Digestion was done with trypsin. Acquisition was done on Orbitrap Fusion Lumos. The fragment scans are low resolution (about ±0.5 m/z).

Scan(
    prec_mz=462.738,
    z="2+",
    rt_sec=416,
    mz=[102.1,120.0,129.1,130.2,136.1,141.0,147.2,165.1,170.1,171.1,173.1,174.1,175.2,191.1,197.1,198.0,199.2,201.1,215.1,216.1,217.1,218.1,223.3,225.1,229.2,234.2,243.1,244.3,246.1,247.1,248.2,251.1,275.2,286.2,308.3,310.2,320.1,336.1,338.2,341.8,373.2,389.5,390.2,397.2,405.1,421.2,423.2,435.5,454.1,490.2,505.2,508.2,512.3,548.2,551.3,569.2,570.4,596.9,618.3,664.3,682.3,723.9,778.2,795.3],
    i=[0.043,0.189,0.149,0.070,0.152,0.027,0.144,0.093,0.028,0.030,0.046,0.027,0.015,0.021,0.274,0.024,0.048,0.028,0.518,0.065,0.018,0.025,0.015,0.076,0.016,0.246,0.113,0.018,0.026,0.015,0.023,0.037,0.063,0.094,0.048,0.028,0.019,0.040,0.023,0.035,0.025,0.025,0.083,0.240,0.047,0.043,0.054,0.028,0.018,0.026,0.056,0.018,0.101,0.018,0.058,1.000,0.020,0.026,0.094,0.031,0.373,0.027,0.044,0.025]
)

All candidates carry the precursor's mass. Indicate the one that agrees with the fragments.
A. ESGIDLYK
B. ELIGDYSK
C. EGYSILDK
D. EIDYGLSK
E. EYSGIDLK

Choice B, ELIGDYSK. Compare the matched b and y ions: 6 for A, 10 for B, 4 for C, 7 for D and 4 for E.

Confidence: very high
Ion assignments: a1 102.1, y1-H2O 129.1, imm(Y) 136.1, y1 147.2, a2 215.1, b2-H2O 225.1, y2 234.2, b2 243.1, b3-H2O 338.2, y3 397.2, y4 512.3, y5-H2O 551.3, y5 569.2, y6-H2O 664.3, y6 682.3